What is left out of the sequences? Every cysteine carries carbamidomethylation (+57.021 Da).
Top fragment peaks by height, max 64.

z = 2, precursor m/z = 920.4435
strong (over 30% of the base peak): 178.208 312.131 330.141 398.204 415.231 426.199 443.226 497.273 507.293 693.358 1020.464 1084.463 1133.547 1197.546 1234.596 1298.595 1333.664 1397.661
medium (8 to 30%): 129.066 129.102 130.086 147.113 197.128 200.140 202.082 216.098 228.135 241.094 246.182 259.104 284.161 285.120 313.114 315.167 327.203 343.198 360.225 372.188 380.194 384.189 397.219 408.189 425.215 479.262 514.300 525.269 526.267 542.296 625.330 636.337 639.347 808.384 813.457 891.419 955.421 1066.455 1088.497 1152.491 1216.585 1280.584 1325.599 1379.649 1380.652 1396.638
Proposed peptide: AGSNIVTIEM(ox)DGEFNVK
Certainty: very high
Modified residues: oxidation on M10
Molecular formula: C78H126N20O29S
Bonds covered: 15 of 16
Order not fixed by the main ion series: A1-G2
Peaks accounted for:
129.07,b2
129.10,y1-H2O
130.09,y1-NH3
147.11,y1
200.14,NI-CO internal
202.08,SN internal
216.10,b3
228.14,NI internal
241.09,GSN-H2O internal
246.18,y2
259.10,GSN internal
312.13,b4-H2O
313.11,b4-NH3
315.17,SNI internal
327.20,NIV internal
330.14,b4
343.20,y3-NH3
360.23,y3
372.19,GSNI internal
415.23,a5
425.22,b5-H2O
426.20,b5-NH3
443.23,b5
507.29,y4
514.30,a6
525.27,b6-NH3
542.30,b6
625.33,b7-H2O
636.34,y5
693.36,y6
808.38,y7
891.42,y8-CH4SO
955.42,y8
1020.46,y9-CH4SO
1066.46,y9-H2O
1084.46,y9
1133.55,y10-CH4SO
1197.55,y10
1234.60,y11-CH4SO
1280.58,y11-H2O
1298.60,y11
1333.66,y12-CH4SO
1379.65,y12-H2O
1380.65,y12-H2O+i
1397.66,y12

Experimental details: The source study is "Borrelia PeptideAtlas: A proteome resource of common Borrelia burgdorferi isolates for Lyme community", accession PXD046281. Organism of origin: Borreliella burgdorferi. Recorded for this sample: run type: fraction series; strain: B31-5A4; extract: total proteome, high pH reversed-phase fractionation; fraction: fraction 14.